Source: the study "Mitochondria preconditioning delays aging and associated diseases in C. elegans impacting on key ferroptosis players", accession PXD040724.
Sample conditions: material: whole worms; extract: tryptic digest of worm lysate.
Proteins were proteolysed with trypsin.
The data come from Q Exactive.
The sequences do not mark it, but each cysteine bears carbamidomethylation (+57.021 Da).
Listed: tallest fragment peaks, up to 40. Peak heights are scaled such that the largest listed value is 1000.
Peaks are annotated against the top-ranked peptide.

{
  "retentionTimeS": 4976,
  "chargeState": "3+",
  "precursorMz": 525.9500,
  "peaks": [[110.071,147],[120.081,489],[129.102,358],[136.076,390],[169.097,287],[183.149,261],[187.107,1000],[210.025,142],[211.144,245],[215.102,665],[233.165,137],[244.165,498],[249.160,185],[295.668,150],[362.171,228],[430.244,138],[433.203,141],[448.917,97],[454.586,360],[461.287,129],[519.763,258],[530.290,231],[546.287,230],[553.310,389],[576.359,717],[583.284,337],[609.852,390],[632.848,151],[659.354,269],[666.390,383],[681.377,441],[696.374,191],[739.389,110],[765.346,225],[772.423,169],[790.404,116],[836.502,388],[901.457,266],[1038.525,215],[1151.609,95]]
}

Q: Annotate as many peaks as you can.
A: y2 = 244.165, y6 = 530.290, y8 = 772.423, y9 = 901.457, y10 = 1038.525, y10++ = 519.763, y11 = 1151.609, y12++ = 632.848, y13++ = 681.377, y13+++ = 454.586, b2 = 215.102, y1-H2O = 129.102, a2 = 187.107, int. PIIH = 461.287, imm(H) = 110.071

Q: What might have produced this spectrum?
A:
1) VDPIIHELEGGTAPK [99%]